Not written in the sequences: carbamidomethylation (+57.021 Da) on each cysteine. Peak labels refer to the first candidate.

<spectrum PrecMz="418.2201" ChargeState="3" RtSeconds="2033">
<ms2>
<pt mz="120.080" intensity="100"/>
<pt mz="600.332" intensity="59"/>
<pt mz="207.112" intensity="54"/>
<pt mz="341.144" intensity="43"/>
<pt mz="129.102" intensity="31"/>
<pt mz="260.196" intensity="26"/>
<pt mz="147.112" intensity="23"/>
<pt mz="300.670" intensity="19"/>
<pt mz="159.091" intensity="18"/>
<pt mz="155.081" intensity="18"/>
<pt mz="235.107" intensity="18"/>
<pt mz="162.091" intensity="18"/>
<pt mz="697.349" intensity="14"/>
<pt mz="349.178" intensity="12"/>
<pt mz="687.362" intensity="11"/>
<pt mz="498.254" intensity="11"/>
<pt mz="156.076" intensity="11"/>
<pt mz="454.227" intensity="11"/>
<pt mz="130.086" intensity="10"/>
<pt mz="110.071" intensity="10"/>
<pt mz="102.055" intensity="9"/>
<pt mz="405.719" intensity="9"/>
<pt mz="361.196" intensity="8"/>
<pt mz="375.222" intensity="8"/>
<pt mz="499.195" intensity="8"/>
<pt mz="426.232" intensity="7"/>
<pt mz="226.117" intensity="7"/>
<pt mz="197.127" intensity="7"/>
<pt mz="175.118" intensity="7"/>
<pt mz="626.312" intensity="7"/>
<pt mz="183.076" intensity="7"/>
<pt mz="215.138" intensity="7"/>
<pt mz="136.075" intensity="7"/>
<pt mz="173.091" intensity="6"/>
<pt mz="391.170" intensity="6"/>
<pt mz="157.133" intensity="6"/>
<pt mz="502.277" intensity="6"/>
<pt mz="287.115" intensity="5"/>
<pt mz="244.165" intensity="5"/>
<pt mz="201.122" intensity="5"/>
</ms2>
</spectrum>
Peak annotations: 102.06 a1, 110.07 immonium H, 159.09 immonium W, 173.09 a2, 175.12 y1, 183.08 b2-H2O, 349.18 y5++, 361.20 y2, 405.72 y6++, 498.25 y3, 626.31 y4, 697.35 y5
Ranked matches:
1) EAELLAQHWR	very likely
Mods: none | Molecular formula: C56H85N17O16 | Calculated mass: 1251.6360 Da | Backbone bonds with an ion: 6 of 9 | Precursor neutral mass: 1251.638 Da | Cleavage: one end was not made by the enzyme | Order not fixed by the main ion series: E1-L4

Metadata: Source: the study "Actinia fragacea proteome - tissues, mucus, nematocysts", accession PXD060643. This one is from Actinia fragacea. Conditions of this sample: extract: SDT buffer protein extract, trypsin digest. Enzyme used for proteolysis: trypsin. Measurements were performed with Q Exactive HF as the instrument.